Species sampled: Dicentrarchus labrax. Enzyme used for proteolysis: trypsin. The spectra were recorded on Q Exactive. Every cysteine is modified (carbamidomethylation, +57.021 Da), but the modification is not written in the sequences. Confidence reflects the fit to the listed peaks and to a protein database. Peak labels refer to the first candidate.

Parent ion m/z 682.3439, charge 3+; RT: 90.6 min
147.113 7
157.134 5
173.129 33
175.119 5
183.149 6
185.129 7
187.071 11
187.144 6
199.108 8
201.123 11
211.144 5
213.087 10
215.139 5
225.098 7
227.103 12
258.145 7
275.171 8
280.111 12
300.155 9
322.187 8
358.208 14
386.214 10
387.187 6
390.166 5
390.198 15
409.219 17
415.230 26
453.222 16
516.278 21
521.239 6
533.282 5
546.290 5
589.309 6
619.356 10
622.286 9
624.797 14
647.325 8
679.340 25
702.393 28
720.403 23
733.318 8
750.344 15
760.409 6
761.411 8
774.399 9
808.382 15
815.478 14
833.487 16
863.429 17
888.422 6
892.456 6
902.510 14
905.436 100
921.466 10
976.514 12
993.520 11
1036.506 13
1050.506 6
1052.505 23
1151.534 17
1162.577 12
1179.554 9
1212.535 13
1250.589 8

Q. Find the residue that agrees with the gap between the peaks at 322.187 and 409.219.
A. gap=87.032; residue=serine (S); residue mass=87.032

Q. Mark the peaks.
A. y1 = 147.11, a2 = 157.13, int. PL-CO = 183.15, b2 = 185.13, int. LT-CO = 187.14, int. PE-CO = 199.11, int. PL = 211.14, int. LT = 215.14, int. HS = 225.10, int. PE = 227.10, b3 = 322.19, y3 = 358.21, int. PEY = 390.17, b4 = 409.22, y4 = 415.23, y8++ = 453.22, y5 = 516.28, b6 = 619.36, y6 = 679.34, b7-H2O = 702.39, b7 = 720.40, y7 = 808.38, b8-H2O = 815.48, b8 = 833.49, y8 = 905.44, b9 = 993.52, y9 = 1052.51, y10 = 1212.54

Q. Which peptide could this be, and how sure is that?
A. IAHSPLTICFPEYTGPNK
Probability correct: 99%
Also possible: n/a

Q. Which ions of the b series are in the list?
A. b2, b3, b4, b6, b7, b8 and b9.

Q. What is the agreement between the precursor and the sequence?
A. Calculated m/z: 682.3435; error: +0.5 ppm.

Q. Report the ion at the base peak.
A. The identity of the m/z 905.436 peak is y8: the last 8 residues (PEYTGPNK), charge 1+.

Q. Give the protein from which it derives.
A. Guanine nucleotide-binding protein G(i) subunit alpha-2 (LOC127371272, A0A8C4FFE8), residues 293 to 310.